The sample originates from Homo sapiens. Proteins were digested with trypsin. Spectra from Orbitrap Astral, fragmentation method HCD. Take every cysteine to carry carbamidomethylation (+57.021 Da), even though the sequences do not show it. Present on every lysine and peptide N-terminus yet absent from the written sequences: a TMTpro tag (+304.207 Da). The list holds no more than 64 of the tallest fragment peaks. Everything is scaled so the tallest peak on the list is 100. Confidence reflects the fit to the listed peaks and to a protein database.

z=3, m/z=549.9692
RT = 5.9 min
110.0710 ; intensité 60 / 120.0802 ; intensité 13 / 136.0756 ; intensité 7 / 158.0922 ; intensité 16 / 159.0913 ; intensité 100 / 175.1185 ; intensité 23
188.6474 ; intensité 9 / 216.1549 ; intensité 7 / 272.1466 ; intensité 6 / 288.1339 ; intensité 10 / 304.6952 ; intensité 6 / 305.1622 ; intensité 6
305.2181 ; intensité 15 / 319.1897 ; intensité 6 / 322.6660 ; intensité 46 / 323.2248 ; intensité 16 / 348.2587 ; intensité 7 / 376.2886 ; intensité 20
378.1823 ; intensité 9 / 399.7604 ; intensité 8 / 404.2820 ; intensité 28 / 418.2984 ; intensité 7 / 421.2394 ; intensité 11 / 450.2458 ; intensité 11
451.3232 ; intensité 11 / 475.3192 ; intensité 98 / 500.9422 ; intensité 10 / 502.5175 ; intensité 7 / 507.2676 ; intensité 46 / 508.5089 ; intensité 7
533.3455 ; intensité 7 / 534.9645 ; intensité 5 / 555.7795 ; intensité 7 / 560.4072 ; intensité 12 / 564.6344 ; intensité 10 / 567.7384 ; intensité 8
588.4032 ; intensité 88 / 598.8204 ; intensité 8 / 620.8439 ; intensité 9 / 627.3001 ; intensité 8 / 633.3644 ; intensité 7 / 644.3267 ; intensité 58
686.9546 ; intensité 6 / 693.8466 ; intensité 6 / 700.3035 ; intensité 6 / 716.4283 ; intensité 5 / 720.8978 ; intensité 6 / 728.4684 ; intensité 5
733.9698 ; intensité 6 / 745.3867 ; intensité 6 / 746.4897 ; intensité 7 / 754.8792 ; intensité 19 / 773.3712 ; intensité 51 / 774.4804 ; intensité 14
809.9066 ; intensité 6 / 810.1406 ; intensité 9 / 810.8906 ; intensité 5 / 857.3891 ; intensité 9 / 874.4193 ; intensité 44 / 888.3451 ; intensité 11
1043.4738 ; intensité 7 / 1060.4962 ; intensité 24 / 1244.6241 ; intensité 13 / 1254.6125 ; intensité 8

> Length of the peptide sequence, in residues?
The peptide is 11 residues long.

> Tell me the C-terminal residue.
R, that is, arginine.

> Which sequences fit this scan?
  VALWTEHGQFR (99%)

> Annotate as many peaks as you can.
110.07  imm H
120.08  imm F
158.09  y1-NH3
159.09  imm W
175.12  y1
288.13  int(WT)
305.16  y2-NH3
322.67  y5²⁺
376.29  a1
378.18  y6-H2O²⁺
404.28  b1
450.25  y3
475.32  b2
507.27  y4
560.41  a3
588.40  b3
627.30  y5-NH3
644.33  y5
746.49  a4
773.37  y6
774.48  b4
857.39  y7-NH3
874.42  y7
1043.47  y8-NH3
1060.50  y8
1244.62  y10